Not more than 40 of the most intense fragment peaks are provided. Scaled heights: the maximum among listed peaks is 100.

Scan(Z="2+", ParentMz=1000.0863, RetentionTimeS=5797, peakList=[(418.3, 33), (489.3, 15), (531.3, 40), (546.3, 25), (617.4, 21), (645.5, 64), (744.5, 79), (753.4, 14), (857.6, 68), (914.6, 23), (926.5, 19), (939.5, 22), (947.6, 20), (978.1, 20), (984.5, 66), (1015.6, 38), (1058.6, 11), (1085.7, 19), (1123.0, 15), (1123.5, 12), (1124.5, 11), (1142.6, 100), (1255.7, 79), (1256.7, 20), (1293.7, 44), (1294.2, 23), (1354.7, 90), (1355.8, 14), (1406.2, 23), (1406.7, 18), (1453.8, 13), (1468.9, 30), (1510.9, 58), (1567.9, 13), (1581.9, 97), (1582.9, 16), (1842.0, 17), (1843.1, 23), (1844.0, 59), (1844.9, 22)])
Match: [+304.2071]-LAGVVLGTPIQDVAWR
Match probability: 99%
Modifications: a TMTpro tag on the N-terminus; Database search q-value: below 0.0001; Protein: Putative serine protease (KY5_1493, A0A291Q463); Protein positions: 214-229
Fragment assignments:
418.3	b1
489.3	b2
531.3	y4
546.3	b3
617.4	a4
645.5	b4
744.5	b5
857.6	b6
914.6	b7
984.5	y8
1015.6	b8
1085.7	y9
1142.6	y10
1255.7	y11
1256.7	y11 isotope
1354.7	y12
1355.8	y12 isotope
1453.8	y13
1468.9	b12
1510.9	y14
1567.9	b13
1581.9	y15
1582.9	y15 isotope

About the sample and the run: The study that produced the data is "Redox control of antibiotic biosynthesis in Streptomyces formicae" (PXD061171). Sample origin: Streptomyces formicae. Recorded for this sample: material: whole-cell biomass; medium: SFM agar; time: 5 days growth. Protein cleavage by trypsin. MS2 spectra: CID, acquired on Orbitrap Eclipse. Fragment tolerance: 0.5 m/z.